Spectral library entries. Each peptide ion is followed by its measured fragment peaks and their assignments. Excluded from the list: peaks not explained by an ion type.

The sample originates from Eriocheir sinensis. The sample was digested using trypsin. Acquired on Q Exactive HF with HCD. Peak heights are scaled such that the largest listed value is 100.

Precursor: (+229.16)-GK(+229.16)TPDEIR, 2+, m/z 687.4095
```text
158.0924 5.7 "y1-NH3"
175.1189 54.7 "y1"
230.1700 41.0 "tag ion"
271.1764 2.8 "y2-NH3"
288.2026 100.0 "y2"
417.2451 60.9 "y3"
479.2921 21.7 "b5++"
543.8135 15.2 "b6++"
600.3576 9.0 "b7++"
629.3254 6.9 "y5"
644.4513 5.3 "b2"
678.4039 16.4 "prec-H2O++"
678.8990 47.5 "prec-NH3++"
717.5025 5.0 "a3"
730.3713 5.2 "y6"
745.4966 10.6 "b3"
957.5747 54.4 "b5"
1058.6252 2.9 "a6"
1086.6200 34.6 "b6"
```
Confidence in the match: 90%

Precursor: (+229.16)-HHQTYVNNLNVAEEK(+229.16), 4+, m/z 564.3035
```text
102.0552 14.4 "immonium E"
110.0715 33.3 "immonium H"
173.0921 10.1 "internal AE-CO"
186.1237 5.1 "internal VN-CO"
201.0869 11.8 "internal AE"
214.1186 3.4 "internal VN"
228.1341 4.5 "internal NL"
230.1700 36.9 "tag ion"
244.1572 5.9 "y2-H2O++"
370.5273 4.7 "b7+++"
376.2752 67.5 "y1"
408.5417 11.4 "b8+++"
448.7307 4.9 "b5++"
487.3086 7.0 "y2-H2O"
498.2664 10.2 "b6++"
505.3177 63.5 "y2"
517.2755 5.6 "b11+++"
555.2867 21.5 "b7++"
603.7956 10.9 "b8-NH3++"
612.3090 100.0 "b8++"
616.3499 15.0 "y3-H2O"
634.3602 70.9 "y3"
660.3420 3.7 "b9-NH3++"
668.8509 36.1 "b9++"
705.3973 46.4 "y4"
717.3601 15.8 "b10-NH3++"
725.8720 74.1 "b10++"
766.8914 4.2 "b11-NH3++"
775.4066 8.8 "b11++"
804.4666 8.1 "y5"
810.9221 3.5 "b12++"
```
Confidence in the match: 99%

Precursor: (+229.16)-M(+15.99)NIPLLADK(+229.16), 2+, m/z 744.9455
```text
230.1700 33.9 "tag ion"
376.2753 32.6 "y1"
377.2057 2.7 "b1"
427.2502 11.7 "b2-CH4SO"
491.2481 6.5 "b2"
491.3016 4.1 "y2"
540.3335 12.9 "b3-CH4SO"
562.3436 4.7 "y3"
576.3373 4.6 "a3"
604.3321 8.3 "b3"
675.4230 4.5 "y4"
712.9471 100.0 "prec-CH4SO++"
750.4708 1.9 "b5-CH4SO"
863.5533 2.1 "b6-CH4SO"
885.5599 27.4 "y6"
1049.6182 5.7 "b8-CH4SO"
1112.6926 2.5 "y8"
```
Confidence in the match: 99%